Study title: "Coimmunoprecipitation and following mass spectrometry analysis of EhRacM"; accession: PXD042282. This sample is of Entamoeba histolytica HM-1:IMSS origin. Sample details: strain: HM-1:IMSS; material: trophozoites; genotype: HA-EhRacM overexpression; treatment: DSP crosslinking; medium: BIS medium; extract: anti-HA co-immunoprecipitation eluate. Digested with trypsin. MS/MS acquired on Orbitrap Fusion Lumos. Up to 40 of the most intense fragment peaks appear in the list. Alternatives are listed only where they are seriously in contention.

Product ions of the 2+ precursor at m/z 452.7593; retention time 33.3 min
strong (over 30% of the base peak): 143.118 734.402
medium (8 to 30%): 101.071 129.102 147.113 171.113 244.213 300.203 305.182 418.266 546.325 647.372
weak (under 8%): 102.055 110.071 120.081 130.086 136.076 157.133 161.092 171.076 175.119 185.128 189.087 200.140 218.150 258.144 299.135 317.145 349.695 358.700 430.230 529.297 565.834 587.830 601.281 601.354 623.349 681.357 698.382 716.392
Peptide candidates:
1) GLSTQISAK (prob. 99%)
Modified residues: none
Backbone bonds with an ion: 7 of 8
Observed mass: 903.504 Da
Stretches of unproven order: G1-L2
Fragment annotation:
101.07,immonium Q
129.10,y(1)-H2O
130.09,y(1)-NH3
143.12,a(2)
147.11,y(1)
161.09,int(ST-CO)
171.08,int(ST-H2O)
171.11,b(2)
189.09,int(ST)
200.14,y(2)-H2O
218.15,y(2)
258.14,b(3)
299.14,int(STQ-H2O)
305.18,y(3)
317.15,int(STQ)
358.70,y(7)-H2O++
418.27,y(4)
430.23,int(LSTQ)
529.30,y(5)-NH3
546.33,y(5)
647.37,y(6)
716.39,y(7)-H2O
734.40,y(7)